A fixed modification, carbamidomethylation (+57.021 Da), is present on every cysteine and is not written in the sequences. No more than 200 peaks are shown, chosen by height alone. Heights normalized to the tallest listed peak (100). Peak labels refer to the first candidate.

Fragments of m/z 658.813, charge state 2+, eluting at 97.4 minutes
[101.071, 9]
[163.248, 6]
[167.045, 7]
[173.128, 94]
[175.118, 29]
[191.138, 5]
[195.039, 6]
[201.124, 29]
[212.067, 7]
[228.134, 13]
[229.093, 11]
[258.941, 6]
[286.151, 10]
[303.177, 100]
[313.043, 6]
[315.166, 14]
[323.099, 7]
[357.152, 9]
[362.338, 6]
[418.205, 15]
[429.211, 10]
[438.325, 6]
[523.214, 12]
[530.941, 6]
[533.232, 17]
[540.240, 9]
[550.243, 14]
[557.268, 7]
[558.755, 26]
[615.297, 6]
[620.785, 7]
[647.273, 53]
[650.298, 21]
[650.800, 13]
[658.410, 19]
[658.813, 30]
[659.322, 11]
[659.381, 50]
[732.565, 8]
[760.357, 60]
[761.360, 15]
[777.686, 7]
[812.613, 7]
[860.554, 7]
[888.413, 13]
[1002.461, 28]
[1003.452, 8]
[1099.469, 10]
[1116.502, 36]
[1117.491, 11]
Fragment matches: 175.118: y1 +R; 303.177: y2 +Q; 418.205: y3 +D; 533.232: y4 +D; 647.273: y5 +N; 760.357: y6 +L; 888.413: y7 +Q; 1002.461: y8 +N; 1116.502: y9 +N; 558.755: y9++; 615.297: y10++ +L; 201.124: b2 +SL; 315.166: b3 +N; 429.211: b4 +N; 557.268: b5 +Q; 286.151: y2-NH3; 1099.469: y9-NH3; 550.243: y9-NH3++; 540.240: b5-NH3; 173.128: a2; 650.298: parent-NH3++; 658.813: parent++; 228.134: int. LN; 229.093: int. NN; 357.152: int. NNQ; 101.071: immonium Q; 650.800: parent-NH3++ isotope; 761.360: y6 isotope
Shortlist:
1) SLNNQLNDDQR, 99%
Modified residues: none | Elemental formula: C51H85N19O22 | Intensity explained: 77% | From protein: BMA-IFB-1, isoform b (bma-ifb-1, A0A0J9XVJ6) | Location: 370-380 | Observed mass: 1315.611 Da | Specificity: one end was not made by the enzyme | Residues the ladder does not order: none

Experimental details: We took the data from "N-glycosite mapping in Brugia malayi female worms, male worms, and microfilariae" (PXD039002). The biological source of the sample is Brugia malayi. The sample: material: whole worms; time: adult male; treatment: PNGase F deglycosylation in 18O water; extract: total tryptic peptides (no enrichment). Proteolytic enzyme: trypsin. Note that the instrument was Q Exactive.